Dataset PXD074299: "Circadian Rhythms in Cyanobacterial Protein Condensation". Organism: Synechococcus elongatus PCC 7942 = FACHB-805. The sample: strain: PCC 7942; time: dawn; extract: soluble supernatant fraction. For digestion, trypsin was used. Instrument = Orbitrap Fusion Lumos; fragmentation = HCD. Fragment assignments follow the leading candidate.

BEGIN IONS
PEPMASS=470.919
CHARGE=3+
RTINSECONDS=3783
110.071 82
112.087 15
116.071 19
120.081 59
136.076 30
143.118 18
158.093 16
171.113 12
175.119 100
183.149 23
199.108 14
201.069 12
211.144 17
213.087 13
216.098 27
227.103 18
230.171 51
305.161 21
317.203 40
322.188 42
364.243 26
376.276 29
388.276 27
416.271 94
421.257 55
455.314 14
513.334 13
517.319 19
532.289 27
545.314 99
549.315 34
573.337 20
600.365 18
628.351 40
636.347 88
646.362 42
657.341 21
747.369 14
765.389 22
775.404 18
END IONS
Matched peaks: 112.087 imm. R-NH3, 120.081 imm. F, 158.093 y(1)-NH3+, 175.119 y(1)+, 216.098 int. SQ, 230.171 whole tag, 305.161 y(2)-NH3+, 317.203 b(1)+, 322.188 y(2)+, 388.276 a(2)+, 416.271 b(2)+, 421.257 y(3)+, 517.319 a(3)+, 532.289 y(4)-NH3+, 545.314 b(3)+, 549.315 y(4)+, 628.351 b(4)-H2O+, 636.347 y(5)+, 646.362 b(4)+, 765.389 y(6)+, 775.404 b(5)+
Proposed peptide: [TMT6plex]-SVETESQVFR
Conf.: 99%
Modified residues: a TMT 6/10/11-plex tag on the N-terminus
Backbone bonds with an ion: 9 of 9
Observed mass: 1409.735 Da
Stretches of unproven order: none